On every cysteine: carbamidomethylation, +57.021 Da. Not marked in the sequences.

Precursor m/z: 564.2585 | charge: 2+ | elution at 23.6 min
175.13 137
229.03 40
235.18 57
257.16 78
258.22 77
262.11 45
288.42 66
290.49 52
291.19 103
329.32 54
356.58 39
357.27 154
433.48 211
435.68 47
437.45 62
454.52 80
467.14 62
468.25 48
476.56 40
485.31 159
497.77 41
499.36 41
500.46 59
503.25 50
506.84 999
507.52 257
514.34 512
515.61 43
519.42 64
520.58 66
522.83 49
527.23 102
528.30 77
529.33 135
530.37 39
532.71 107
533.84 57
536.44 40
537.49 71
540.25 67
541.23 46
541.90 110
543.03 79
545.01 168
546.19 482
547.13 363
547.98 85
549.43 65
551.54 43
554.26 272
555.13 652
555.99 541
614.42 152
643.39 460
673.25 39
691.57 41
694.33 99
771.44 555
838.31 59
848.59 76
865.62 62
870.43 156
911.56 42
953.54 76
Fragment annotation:
175.13: y1+
694.33: y5+
433.48: y7++
506.84: y8++
838.31: b7+
953.54: b8+
673.25: b6-H2O+
235.18: a2+
555.13: parent-H2O++
Best hit: DFGNKEFDR
Confidence: very likely
Mods: none
Molecular formula: C49H70N14O17
Monoisotopic mass: 1126.5043 Da
Bonds covered: 5 of 8
Residues the ladder does not order: G3-N4, K5-F7

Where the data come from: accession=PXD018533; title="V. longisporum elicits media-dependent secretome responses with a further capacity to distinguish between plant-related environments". Material from Verticillium longisporum was analysed. Sample conditions: strain: Vl43; material: culture supernatant (exoproteome); medium: simulated xylem medium; time: 4 days in test medium after 4 days pre-culture. Protease used: trypsin. The peptide ions were fragmented by CID; the mass spectrometer was LTQ Orbitrap Velos. Expect fragment mass errors of up to 0.5 m/z.